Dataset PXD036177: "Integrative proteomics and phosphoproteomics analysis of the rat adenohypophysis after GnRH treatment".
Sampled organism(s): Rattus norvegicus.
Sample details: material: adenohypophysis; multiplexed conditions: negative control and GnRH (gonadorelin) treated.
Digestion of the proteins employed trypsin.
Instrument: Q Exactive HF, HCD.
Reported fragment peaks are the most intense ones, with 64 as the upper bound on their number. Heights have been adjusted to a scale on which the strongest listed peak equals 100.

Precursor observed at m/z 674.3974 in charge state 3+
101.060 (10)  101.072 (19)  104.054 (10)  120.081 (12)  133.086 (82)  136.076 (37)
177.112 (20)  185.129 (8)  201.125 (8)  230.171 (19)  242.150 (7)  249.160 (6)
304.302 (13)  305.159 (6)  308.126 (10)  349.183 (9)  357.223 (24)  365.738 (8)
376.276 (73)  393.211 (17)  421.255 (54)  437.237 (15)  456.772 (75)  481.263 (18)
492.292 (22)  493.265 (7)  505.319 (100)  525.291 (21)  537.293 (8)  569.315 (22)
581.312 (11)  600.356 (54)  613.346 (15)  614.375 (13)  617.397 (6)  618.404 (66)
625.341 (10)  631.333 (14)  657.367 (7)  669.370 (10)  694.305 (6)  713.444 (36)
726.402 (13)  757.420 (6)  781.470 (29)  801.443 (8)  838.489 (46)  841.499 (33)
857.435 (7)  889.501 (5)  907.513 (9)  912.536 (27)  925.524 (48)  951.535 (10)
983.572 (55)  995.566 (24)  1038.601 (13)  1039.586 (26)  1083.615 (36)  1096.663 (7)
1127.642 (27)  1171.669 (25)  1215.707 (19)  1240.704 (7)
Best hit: (tmt)-LEQLQAALSGYLEK(tmt) (confident)
Formula: C86[13C]8H155N19[15N]2O27
Monoisotopic mass: 2020.1610 Da
Precursor error: +4.6 ppm
Explained intensity: 48%
Bond coverage: 11 of 13
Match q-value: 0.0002
Protein: WD repeat-containing protein 18 (Wdr18, Q499N3)
Residues: 376-389
Order taken from the database: L1-Q3
Labelled peaks: 376.28 = y1 +K(tmt), 505.32 = y2 +E, 618.40 = y3 +L, 781.47 = y4 +Y, 838.49 = y5 +G, 925.52 = y6 +S, 1038.60 = y7 +L, 600.36 = b3 +(tmt)-LEQ, 713.44 = b4 +L, 841.50 = b5 +Q, 912.54 = b6 +A, 983.57 = b7 +A, 1096.66 = b8 +L, 1240.70 = b10 +SG, 907.51 = y6-H2O, 185.13 = internal-AL, 201.13 = internal-LS, 242.15 = internal-QL, 308.13 = internal-SGY, 101.07 = immonium Q, 136.08 = immonium Y, 230.17 = intact tag